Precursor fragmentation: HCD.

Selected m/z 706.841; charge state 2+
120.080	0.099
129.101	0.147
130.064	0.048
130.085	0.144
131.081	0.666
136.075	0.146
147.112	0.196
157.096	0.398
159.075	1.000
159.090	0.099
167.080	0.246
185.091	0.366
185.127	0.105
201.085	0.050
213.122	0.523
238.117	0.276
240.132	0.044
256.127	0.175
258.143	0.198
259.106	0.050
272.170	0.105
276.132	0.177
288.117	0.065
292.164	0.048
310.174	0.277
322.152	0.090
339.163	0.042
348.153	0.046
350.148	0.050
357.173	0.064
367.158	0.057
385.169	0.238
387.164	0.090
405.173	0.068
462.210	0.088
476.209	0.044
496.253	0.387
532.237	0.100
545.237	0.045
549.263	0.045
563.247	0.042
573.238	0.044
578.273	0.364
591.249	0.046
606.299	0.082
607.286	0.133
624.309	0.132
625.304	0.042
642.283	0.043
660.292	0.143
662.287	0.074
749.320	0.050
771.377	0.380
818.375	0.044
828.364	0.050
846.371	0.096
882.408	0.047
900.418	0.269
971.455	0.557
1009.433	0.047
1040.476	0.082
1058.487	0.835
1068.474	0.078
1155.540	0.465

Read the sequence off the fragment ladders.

Precursor m/z 706.841, charge 2+, neutral mass 1411.667 Da.

With water plus a proton (19.018) as the starting point, the y ladder from the C-terminus reads:
y1 147.112: +128.094 = K
y2 310.174: +163.062 = Y
y3 496.253: +186.079 = W
y4 624.309: +128.056 = Q
y5 771.377: +147.068 = F
y6 900.418: +129.041 = E
y7 971.455: +71.037 = A
y8 1058.487: +87.032 = S
y9 1155.540: +97.053 = P
From the final y ion to the full peptide (MH+): 257.13 = a gap consistent with A + W, or E + K, or R + T

Starting from a proton (1.007), the b series reads from the N-terminus:
b2 159.075: +158.068 = a gap consistent with A + S, or G + T
b3 258.143: +99.068 = V

Together the steps give [158.068 Da]VPSAEFQWYK, with each open stretch written as its mass.

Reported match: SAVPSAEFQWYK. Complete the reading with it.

158.068 = SA (calculated 158.069)
The whole peptide comes to 1411.677 Da, against 1411.667 measured.

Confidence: high
Marked peaks:
ion	m/z
y1	147.112
y2	310.174
y3	496.253
y4	624.309
y5	771.377
y6	900.418
y7	971.455
y8	1058.487
y9	1155.540
y9^2	578.273
b2	159.075
b3	258.143
y1-H2O	129.101
y1-NH3	130.085
y2-H2O	292.164
y4-H2O	606.299
y4-NH3	607.286
y6-H2O	882.408
y8-H2O	1040.476
b3-H2O	240.132
a2	131.081
internal PS-CO	157.096
internal PS-H2O	167.080
internal PS	185.091
internal AE	201.085
internal PSA-H2O	238.117
internal PSA	256.127
internal FQ	276.132
internal SAE	288.117
internal WY-CO	322.152
internal AEF	348.153
internal WY	350.148
internal PSAE	385.169
internal EFQ-H2O	387.164
internal EFQ	405.173
internal FQW	462.210
internal AEFQ	476.209
internal PSAEF	532.237
internal EFQW	591.249
internal PSAEFQ	660.292
F immonium	120.080
Y immonium	136.075
W immonium	159.090